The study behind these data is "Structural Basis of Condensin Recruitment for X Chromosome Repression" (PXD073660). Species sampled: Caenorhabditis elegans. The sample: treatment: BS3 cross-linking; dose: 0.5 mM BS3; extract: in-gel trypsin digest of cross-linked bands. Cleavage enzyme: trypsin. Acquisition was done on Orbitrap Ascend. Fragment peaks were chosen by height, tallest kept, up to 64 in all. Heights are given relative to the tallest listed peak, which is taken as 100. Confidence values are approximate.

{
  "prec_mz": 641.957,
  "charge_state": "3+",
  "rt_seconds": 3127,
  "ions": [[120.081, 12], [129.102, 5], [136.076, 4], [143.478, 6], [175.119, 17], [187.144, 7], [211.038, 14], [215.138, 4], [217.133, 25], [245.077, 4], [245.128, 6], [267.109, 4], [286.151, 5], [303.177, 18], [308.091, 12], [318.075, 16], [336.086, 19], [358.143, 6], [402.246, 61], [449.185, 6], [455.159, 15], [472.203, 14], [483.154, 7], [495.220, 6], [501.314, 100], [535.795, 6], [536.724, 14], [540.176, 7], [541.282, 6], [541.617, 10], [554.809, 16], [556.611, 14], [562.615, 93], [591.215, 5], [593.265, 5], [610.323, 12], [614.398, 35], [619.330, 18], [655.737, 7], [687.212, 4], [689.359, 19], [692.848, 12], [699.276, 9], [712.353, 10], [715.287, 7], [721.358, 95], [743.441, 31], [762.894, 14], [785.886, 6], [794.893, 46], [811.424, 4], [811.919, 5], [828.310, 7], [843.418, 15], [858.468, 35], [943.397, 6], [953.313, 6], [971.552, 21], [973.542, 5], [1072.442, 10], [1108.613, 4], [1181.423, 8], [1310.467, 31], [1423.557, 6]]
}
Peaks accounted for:
y1 +R	175.119
y2 +Q	303.177
y3 +V	402.246
y4 +V	501.314
y5 +I	614.398
y6 +E	743.441
y7 +D	858.468
y8 +L	971.552
y9 +H	1108.613
y9²⁺	554.809
y10²⁺ +E	619.330
y11²⁺ +M(ox)	692.848
y12²⁺ +G	721.358
y13²⁺ +F	794.893
y14²⁺ +P	843.418
y14³⁺	562.615
b3 +C(triox)SP	336.086
b4 +F	483.154
b5 +G	540.176
b6 +M(ox)	687.212
b8 +EH	953.313
b10 +LD	1181.423
b10²⁺	591.215
b11 +E	1310.467
b11²⁺	655.737
b12 +I	1423.557
y2-NH3	286.151
y10-H2O²⁺	610.323
y12-CH4SO²⁺	689.359
y12-H2O²⁺	712.353
y13-CH4SO²⁺	762.894
y13-H2O²⁺	785.886
y14-CH4SO²⁺	811.424
b3-H2O	318.075
a2	211.038
a3	308.091
a4	455.159
int PF-CO	217.133
int DE	245.077
int PF	245.128
int EH	267.109
int PFGM(ox)	449.185
int EHLD	495.220
int PFGM(ox)EH	715.287
immonium F	120.081
y14-CH4SO²⁺ M+1	811.919
Candidate peptides: {"C(triox)SPFGM(ox)EHLDEIVVQR": "fairly high"}
PTMs: trioxidation on C1 and oxidation on M6
Theoretical neutral mass: 1922.8502 Da
Source protein: Mitotic chromosome and X-chromosome-associated protein mix-1 (mix-1, Q09591)
Location: 86-101
Protein's organism: Caenorhabditis elegans
Order not fixed by the main ion series: C1-S2